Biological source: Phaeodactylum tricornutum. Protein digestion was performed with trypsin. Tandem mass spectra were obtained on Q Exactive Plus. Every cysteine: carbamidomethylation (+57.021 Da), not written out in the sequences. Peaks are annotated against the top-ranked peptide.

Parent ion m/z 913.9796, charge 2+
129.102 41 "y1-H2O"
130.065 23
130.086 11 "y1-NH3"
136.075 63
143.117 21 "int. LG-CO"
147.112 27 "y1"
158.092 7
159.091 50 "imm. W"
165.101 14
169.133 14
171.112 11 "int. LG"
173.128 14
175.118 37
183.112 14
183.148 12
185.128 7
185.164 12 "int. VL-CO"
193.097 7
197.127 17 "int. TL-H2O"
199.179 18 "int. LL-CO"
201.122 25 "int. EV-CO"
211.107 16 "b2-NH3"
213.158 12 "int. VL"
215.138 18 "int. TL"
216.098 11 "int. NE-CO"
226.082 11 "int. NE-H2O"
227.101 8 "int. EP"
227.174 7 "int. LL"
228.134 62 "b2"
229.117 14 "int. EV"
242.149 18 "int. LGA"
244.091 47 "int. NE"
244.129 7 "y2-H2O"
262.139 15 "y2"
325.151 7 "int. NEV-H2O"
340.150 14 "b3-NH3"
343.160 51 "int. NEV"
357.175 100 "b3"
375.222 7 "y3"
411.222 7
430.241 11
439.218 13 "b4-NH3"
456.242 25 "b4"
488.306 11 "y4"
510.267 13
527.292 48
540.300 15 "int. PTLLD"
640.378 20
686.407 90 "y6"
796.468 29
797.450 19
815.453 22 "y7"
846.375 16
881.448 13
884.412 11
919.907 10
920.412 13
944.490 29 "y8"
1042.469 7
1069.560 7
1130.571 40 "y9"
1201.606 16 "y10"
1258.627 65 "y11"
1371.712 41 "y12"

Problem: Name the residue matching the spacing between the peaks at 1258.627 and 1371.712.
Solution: Spacing 113.085 -> leucine or isoleucine (L/I), residue mass 113.084.

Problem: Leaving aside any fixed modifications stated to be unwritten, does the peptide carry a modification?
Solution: No, none to report.

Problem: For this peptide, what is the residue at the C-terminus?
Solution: Residue: lysine (K).

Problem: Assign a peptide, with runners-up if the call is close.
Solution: INEVLGAWEEPTLLDK
Confidence in the match: near certain, 99%

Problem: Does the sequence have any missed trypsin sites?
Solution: Missed sites: 0.

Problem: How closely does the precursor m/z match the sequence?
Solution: The calculated m/z is 913.9804, so the error is -0.8 ppm.